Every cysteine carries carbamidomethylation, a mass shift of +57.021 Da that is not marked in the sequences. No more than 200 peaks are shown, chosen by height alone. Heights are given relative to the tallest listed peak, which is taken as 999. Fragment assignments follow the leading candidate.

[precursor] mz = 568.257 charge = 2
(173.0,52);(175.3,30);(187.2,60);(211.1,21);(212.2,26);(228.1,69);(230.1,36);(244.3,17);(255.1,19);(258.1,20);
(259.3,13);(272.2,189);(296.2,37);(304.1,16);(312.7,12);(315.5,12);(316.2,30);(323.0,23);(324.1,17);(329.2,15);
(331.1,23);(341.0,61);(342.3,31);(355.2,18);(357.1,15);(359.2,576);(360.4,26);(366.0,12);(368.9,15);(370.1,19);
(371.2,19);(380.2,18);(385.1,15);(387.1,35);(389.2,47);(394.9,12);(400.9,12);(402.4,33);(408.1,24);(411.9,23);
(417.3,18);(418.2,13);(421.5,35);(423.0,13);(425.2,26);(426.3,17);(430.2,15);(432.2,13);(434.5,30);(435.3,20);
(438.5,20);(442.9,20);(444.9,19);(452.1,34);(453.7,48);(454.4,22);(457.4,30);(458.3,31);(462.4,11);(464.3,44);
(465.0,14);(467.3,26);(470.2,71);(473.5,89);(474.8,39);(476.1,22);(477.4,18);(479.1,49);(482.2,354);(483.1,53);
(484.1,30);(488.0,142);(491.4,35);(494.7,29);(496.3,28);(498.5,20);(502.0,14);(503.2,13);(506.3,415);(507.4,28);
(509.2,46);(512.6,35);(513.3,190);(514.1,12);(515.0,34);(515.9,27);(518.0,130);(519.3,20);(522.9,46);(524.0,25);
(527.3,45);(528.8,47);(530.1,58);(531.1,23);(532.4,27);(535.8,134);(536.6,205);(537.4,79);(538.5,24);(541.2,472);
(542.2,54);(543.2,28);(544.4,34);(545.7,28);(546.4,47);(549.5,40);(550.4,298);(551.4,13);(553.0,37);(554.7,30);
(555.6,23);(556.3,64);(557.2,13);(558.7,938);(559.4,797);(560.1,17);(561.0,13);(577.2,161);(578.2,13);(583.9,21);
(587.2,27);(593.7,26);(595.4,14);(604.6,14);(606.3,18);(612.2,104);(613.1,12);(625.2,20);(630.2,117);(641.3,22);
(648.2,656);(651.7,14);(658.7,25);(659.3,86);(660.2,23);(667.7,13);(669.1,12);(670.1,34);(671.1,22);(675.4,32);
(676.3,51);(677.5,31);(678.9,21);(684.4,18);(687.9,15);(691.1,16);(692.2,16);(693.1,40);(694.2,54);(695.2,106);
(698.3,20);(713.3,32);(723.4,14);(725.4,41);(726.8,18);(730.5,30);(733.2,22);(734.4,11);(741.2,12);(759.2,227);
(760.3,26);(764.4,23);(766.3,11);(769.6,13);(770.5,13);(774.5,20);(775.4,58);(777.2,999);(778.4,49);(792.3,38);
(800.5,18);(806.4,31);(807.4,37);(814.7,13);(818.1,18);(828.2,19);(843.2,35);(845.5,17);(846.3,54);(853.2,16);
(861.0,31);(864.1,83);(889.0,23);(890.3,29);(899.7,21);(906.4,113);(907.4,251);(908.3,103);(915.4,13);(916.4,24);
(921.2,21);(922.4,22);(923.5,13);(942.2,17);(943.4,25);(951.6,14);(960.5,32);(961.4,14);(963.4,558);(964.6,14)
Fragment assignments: 272.2 (y2+ +PR); 506.3 (y4+ +M(+15.99)S); 577.2 (y5+ +A); 648.2 (y6+ +A); 906.4 (y8+ +EE); 963.4 (y9+ +G); 482.2 (y9++); 518.0 (y10++ +A); 173.0 (b2+ +TA); 230.1 (b3+ +G); 488.0 (b5+ +EE); 630.2 (b7+ +AA); 864.1 (b9+ +M(+15.99)S); 212.2 (b3-H2O+); 470.2 (b5-H2O+); 541.2 (b6-H2O+); 612.2 (b7-H2O+); 846.3 (b9-H2O+); 943.4 (b10-H2O+); 359.2 (y3+ or b4+); 759.2 (b8-H2O+ or y7-H2O+); 777.2 (y7+ or b8+); 559.4 (prec-H2O++); 507.4 (y4+ isotope); 542.2 (b6-H2O+ isotope); 578.2 (y5+ isotope); 613.1 (b7-H2O+ isotope); 964.6 (y9+ isotope)
Candidates:
1. TAGEEAAM(+15.99)SPR [near certain, 99%]
Modified residues: oxidation on M8
Elemental formula: C44H74N14O19S
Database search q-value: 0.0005
Source protein: Clp amino terminal domain containing protein, expressed (LOC_Os03g14280, Q10P51)
Position in protein: 222-232
Species: Oryza sativa
Precursor neutral mass: 1134.499 Da
Residues the ladder does not order: M8-S9, P10-R11

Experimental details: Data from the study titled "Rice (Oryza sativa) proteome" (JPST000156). This sample is of Oryza sativa origin. Sample details: material: undifferentiated cultured cells; extract: tryptic digest; fraction: SCX fraction 2. The digestion used trypsin. MS instrument: LTQ Orbitrap. Fragment m/z values are accurate only to about 0.5.